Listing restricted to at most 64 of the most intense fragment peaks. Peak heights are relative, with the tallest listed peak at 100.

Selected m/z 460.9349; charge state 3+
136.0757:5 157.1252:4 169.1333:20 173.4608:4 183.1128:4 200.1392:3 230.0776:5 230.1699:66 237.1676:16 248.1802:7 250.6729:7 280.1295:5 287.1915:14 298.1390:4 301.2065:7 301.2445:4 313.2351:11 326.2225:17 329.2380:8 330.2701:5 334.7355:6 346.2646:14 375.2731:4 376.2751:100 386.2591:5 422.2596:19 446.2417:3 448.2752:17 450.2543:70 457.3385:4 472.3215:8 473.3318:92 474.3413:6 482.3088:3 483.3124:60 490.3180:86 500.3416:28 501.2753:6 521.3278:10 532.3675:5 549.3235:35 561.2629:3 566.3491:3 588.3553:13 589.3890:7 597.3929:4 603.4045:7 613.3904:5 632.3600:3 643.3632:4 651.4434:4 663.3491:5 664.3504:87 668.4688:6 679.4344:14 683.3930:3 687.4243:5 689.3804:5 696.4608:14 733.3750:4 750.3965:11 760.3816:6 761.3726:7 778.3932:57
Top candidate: [TMT6plex]-GYVDNLNK[TMT6plex]
Match confidence: 99%
PTMs: a TMT 6/10/11-plex tag on the N-terminus and a TMT 6/10/11-plex tag on K8
Chemical formula: C56[13C]8H103N13[15N]2O18
Theoretical neutral mass: 1379.7815 Da
Error: +1.0 ppm
Matched intensity: 55%
Bond coverage: 7 of 7
Observed mass: 1379.783 Da
Order not shown by the fragments: none
Matched peaks: 136.0757 = imm Y | 230.0776 = internal-DN | 230.1699 = whole tag | 287.1915 = b1 | 376.2751 = y1 | 422.2596 = a2 | 450.2543 = b2 | 490.3180 = y2 | 521.3278 = a3 | 549.3235 = b3 | 603.4045 = y3 | 664.3504 = b4 | 750.3965 = a5 | 760.3816 = b5-H2O | 761.3726 = b5-NH3 | 778.3932 = b5

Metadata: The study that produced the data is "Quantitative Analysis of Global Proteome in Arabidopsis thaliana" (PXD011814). Source organism: Arabidopsis thaliana. The sample: material: seedling. Proteins were subjected to digestion with trypsin. Spectra were recorded on Q Exactive using HCD fragmentation.